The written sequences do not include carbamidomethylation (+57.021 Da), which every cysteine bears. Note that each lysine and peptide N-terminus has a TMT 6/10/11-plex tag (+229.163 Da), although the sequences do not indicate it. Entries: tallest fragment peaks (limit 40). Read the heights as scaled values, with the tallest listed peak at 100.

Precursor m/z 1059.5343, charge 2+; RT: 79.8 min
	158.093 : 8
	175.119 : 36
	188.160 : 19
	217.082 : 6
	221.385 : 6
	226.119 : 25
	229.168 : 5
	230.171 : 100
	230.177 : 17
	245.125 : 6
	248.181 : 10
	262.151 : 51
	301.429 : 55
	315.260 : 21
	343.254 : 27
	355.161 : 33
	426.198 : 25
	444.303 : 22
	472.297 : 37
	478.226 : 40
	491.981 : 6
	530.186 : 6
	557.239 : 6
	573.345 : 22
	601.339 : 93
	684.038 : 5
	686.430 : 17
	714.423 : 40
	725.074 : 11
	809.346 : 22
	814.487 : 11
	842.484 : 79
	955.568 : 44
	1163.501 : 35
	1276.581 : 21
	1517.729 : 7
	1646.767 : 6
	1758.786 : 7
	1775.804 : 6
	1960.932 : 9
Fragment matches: 175.119 -> y1; 262.151 -> y2; 478.226 -> y4; 809.346 -> y7; 1163.501 -> y10; 1276.581 -> y11; 1517.729 -> y13; 1646.767 -> y14; 1775.804 -> y15; 343.254 -> b1; 472.297 -> b2; 601.339 -> b3; 714.423 -> b4; 842.484 -> b5; 955.568 -> b6; 158.093 -> y1-NH3; 245.125 -> y2-NH3; 1758.786 -> y15-NH3; 315.260 -> a1; 444.303 -> a2; 573.345 -> a3; 686.430 -> a4; 814.487 -> a5; 217.082 -> internal ES; 226.119 -> internal PQ; 355.161 -> internal PQE; 426.198 -> internal PQEA; 557.239 -> internal PQEAM; 230.171 -> whole tag
Suggested sequence: LEELQLPQEAMESESR
Reliability: 99%
Modified residues: only the fixed ones | Molecular formula: C86[13C]4H149N22[15N]O33S | Theoretical neutral mass: 2117.0513 Da | Precursor error: +1.3 ppm | Bonds covered: 10 of 15 | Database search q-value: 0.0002 | Source protein: Brevican core protein (Bcan, Q61361) | Protein positions: 382-397 | Species: Mus musculus | Observed mass: 2117.054 Da | Order not fixed by the main ion series: P7-E9, A10-E12, S13-E14

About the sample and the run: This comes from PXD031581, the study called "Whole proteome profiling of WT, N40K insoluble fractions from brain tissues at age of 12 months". This one is from Mus musculus. Sample details: run type: fraction series; material: hippocampus; time: 12 months of age; extract: RIPA-insoluble fraction (8 M urea, 2% SDS); tmt mix: wild type and N40K transgenic; fraction: 33. The peptides come from proteins digested with trypsin. Recorded with HCD fragmentation (instrument: Q Exactive HF).